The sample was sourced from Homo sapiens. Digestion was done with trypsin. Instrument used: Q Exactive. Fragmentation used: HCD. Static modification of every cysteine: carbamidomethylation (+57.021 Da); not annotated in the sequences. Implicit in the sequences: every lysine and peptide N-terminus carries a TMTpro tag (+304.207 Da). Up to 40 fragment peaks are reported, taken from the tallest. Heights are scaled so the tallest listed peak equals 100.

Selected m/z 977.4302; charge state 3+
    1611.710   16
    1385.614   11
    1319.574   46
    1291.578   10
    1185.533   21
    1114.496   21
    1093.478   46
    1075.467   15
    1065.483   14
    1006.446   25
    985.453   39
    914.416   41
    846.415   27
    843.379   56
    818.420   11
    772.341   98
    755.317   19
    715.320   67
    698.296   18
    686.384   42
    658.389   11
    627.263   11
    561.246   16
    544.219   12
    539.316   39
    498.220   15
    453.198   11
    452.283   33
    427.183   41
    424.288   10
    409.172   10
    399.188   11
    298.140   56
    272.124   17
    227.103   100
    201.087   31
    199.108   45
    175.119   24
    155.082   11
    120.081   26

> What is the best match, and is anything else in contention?
FSFCCSPEPEAEAEAAAGPGPCER
Confidence: almost certain, 99%

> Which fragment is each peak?
120.081 imm F; 155.082 internal-GP; 175.119 y1; 199.108 internal-PE-CO; 201.087 internal-EA; 227.103 internal-PE; 272.124 y4-H2O++; 298.140 internal-PEA; 424.288 a1; 427.183 internal-EPEA; 452.283 b1; 453.198 internal-PEPE; 498.220 internal-PEAEA; 539.316 b2; 544.219 y4-NH3; 561.246 y4; 627.263 internal-PEAEAE; 658.389 a3; 686.384 b3; 698.296 y6-NH3; 715.320 y6; 755.317 y7-NH3; 772.341 y7; 818.420 a4; 843.379 y8; 846.415 b4; 914.416 y9; 985.453 y10; 1006.446 b5; 1065.483 a6; 1075.467 b6-H2O; 1093.478 b6; 1114.496 y11; 1185.533 y12; 1291.578 a8; 1319.574 b8; 1385.614 y14; 1611.710 y16

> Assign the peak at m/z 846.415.
The peak at m/z 846.415 is b4: the first 4 residues (FSFC), charge 1+.

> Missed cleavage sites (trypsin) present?
No site was missed.

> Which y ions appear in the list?
y1, y4, y6, y7, y8, y9, y10, y11, y12, y14 and y16.